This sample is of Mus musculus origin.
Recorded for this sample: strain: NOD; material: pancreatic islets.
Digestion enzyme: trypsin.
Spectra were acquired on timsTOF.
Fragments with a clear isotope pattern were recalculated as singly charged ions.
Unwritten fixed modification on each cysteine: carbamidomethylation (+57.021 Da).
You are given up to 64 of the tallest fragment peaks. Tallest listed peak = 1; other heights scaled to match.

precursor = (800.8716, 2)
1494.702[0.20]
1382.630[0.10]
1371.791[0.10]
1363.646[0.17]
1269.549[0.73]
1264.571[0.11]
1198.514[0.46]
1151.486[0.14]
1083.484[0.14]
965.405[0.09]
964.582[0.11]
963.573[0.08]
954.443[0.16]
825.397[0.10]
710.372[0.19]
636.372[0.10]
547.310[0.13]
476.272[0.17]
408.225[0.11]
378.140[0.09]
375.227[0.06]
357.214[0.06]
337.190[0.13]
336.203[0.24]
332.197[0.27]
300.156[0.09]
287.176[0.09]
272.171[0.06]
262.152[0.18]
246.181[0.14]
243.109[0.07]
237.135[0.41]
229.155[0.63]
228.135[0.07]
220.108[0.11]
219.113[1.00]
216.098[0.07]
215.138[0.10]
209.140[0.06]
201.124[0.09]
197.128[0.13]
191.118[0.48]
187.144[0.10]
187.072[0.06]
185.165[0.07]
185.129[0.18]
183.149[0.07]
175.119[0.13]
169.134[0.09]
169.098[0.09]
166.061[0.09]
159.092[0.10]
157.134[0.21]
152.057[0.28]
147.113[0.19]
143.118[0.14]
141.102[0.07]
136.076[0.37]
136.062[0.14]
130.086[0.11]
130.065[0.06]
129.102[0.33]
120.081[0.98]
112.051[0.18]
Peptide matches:
  FAIADEEDYATEVK	very strong
Formula: C71H105N15O27
Error: -1.1 ppm
Explained intensity: 61%
Bond coverage: 12 of 13
Source protein: Protein disulfide-isomerase A4 (Pdia4, P08003)
Location: 443-456
Observed mass: 1599.729 Da
Specificity: one end was not made by the enzyme
Stretches of unproven order: F1-A2
Interpreted peaks: 120.08 is immonium F, 129.10 is y1-H2O, 130.09 is y1-NH3, 136.08 is immonium Y, 147.11 is y1, 157.13 is int. AI-CO, 185.13 is int. AI, 187.07 is int. AD, 191.12 is a2, 219.11 is b2, 229.16 is y2-NH3, 246.18 is y2, 300.16 is int. IAD, 332.20 is b3, 357.21 is y3-H2O, 375.23 is y3, 476.27 is y4, 547.31 is y5, 710.37 is y6, 825.40 is y7, 954.44 is y8, 1083.48 is y9, 1198.51 is y10, 1269.55 is y11, 1382.63 is y12